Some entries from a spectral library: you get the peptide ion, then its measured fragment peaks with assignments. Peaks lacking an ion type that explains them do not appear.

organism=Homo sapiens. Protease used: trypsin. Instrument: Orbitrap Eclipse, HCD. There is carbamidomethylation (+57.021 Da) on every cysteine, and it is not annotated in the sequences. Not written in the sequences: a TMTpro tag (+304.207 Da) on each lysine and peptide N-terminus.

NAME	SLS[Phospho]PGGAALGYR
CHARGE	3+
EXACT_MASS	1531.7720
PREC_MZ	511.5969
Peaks
mz 136.075 ab 10 id immonium Y
mz 158.092 ab 10 id y1-17
mz 175.119 ab 22 id y1
mz 212.103 ab 5 id int. PGG
mz 257.124 ab 6 id int. GGAA
mz 305.214 ab 15 id intact tag
mz 321.155 ab 11 id y2-17
mz 338.182 ab 5 id y2
mz 378.177 ab 16 id y3-17
mz 392.246 ab 51 id b1
mz 395.203 ab 51 id y3
mz 477.335 ab 5 id a2
mz 491.261 ab 9 id y4-17
mz 505.330 ab 13 id b2
mz 508.287 ab 51 id y4
mz 562.297 ab 5 id y5-17
mz 574.352 ab 50 id b3-98
mz 579.324 ab 65 id y5
mz 650.361 ab 23 id y6
mz 707.382 ab 50 id y7
mz 728.425 ab 6 id b5-98
mz 764.403 ab 100 id y8
mz 785.446 ab 16 id b6-98
mz 856.483 ab 7 id b7-98
$$$$
Certainty: 0.99

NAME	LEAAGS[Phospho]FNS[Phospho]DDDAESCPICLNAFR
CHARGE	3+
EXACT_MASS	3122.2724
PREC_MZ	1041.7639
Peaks
mz 175.118 ab 15 id y1
mz 274.120 ab 6 id int. IC
mz 322.187 ab 11 id y2
mz 371.174 ab 20 id int. CPI
mz 388.162 ab 7 id int. CLN
mz 390.302 ab 8 id a1
mz 393.224 ab 9 id y3
mz 418.298 ab 24 id b1
mz 507.266 ab 17 id y4
mz 547.340 ab 23 id b2
mz 618.377 ab 42 id b3
mz 620.350 ab 18 id y5
mz 661.418 ab 6 id a4
mz 689.414 ab 50 id b4
mz 780.380 ab 52 id y6
mz 815.458 ab 10 id b6-98
mz 893.466 ab 12 id y7
mz 962.524 ab 20 id b7-98
mz 973.489 ab 8 id y8-17
mz 990.516 ab 100 id y8
mz 1076.564 ab 10 id b8-98
mz 1150.547 ab 26 id y9
mz 1237.579 ab 33 id y10
mz 1348.619 ab 6 id y11-18
mz 1366.622 ab 12 id y11
$$$$
Certainty: 0.99